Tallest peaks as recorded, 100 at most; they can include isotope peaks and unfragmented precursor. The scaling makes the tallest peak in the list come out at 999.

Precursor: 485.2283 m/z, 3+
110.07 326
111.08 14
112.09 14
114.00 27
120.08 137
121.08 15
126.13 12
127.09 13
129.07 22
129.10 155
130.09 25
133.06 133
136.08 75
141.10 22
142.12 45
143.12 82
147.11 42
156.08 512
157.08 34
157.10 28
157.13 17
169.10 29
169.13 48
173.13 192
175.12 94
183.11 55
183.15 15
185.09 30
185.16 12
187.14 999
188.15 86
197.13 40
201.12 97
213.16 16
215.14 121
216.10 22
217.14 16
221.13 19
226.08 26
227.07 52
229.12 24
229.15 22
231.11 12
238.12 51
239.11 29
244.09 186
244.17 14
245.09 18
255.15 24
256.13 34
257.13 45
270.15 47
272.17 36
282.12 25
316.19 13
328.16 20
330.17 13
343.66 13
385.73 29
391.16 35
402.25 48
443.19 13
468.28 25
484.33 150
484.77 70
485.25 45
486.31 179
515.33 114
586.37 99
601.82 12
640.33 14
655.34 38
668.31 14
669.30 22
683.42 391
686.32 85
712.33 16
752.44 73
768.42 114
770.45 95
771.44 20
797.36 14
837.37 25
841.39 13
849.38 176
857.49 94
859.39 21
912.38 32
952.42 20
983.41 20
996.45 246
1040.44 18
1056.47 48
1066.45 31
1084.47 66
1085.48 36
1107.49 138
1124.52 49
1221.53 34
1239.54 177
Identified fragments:
110.07 Imm-H
111.08 Imm-H iso1
112.09 Imm-R-NH3
120.08 Imm-F
121.08 Imm-F iso1
129.07 y2++
136.08 Imm-Y
156.08 y1
157.08 y1 iso1
187.14 a2
188.15 a2 iso1
197.13 b2-H2O
201.12 int LD-CO
215.14 b2
216.10 int DQ-CO
229.12 int LD
239.11 y2-H2O
244.09 int DQ
245.09 int DQ iso1
257.13 y2
328.16 y3
330.17 b3
343.66 y6++
391.16 int DQF
443.19 y4
668.31 y6-H2O
669.30 y6-NH3
686.32 y6
837.37 b7-H2O
849.38 y7
996.45 y8
1107.49 y9-NH3
1124.52 y9
1221.53 y10-H2O
1239.54 y10
Best candidate: TLDQFYSRDATH
Probability correct: 0.99
Elemental formula: C63H92N18O22
Theoretical neutral mass: 1452.6634 Da
Precursor error: -0.2 ppm
Explained intensity: 53%
Bond coverage: 9 of 11
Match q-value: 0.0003
Neutral mass: 1452.663 Da
Order taken from the database: T1-L2, S7-R8

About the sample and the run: Organism: Brachypodium distachyon. The sample: material: leaf; health: healthy; extract: co-immunoprecipitation eluate, in-gel trypsin digest. Proteins were digested with trypsin. Data were collected on Q Exactive HF. Where isotope peaks gave a fragment's charge, it was converted to its singly charged m/z.